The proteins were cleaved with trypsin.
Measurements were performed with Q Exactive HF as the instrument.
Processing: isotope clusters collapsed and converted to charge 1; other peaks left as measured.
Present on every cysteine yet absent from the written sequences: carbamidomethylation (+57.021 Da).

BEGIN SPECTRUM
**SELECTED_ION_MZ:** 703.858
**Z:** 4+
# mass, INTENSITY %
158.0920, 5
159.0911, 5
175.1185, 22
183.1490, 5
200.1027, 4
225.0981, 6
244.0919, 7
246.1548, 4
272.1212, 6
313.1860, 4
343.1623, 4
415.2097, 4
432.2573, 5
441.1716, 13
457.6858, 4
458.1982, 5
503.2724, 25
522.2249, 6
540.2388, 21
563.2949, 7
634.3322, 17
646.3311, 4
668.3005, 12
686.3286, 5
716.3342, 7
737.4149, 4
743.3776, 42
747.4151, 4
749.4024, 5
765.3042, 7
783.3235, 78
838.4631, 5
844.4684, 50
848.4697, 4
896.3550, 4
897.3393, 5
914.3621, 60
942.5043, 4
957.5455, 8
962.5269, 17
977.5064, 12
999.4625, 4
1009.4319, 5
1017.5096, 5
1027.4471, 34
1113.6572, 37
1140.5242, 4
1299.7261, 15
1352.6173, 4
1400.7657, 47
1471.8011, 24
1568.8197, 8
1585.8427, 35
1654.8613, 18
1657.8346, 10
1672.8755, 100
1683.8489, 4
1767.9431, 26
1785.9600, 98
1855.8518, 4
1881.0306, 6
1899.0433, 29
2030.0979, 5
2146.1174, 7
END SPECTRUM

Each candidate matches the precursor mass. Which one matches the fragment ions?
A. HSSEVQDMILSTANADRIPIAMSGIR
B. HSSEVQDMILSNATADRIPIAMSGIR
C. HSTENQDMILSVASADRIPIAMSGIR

Option B: HSSEVQDMILSNATADRIPIAMSGIR. The matched b and y ions number 24 for A, 26 for B and 11 for C.

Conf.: almost certain, 99%
Identified fragments: 158.0920 = y1-NH3; 175.1185 = y1; 225.0981 = b2; 244.0919 = internal-QD; 343.1623 = internal-VQD; 432.2573 = y4; 441.1716 = b4; 457.6858 = b8^2+; 522.2249 = b5-H2O; 540.2388 = b5; 563.2949 = y5; 634.3322 = y6; 668.3005 = b6; 747.4151 = y7; 783.3235 = b7; 844.4684 = y8; 896.3550 = b8-H2O; 897.3393 = b8-NH3; 914.3621 = b8; 957.5455 = y9; 1009.4319 = b9-H2O; 1027.4471 = b9; 1113.6572 = y10; 1140.5242 = b10; 1299.7261 = y12; 1400.7657 = y13; 1471.8011 = y14; 1568.8197 = y15-NH3; 1585.8427 = y15; 1654.8613 = y16-H2O; 1672.8755 = y16; 1767.9431 = y17-H2O; 1785.9600 = y17; 1855.8518 = b17; 1881.0306 = y18-H2O; 1899.0433 = y18; 2030.0979 = y19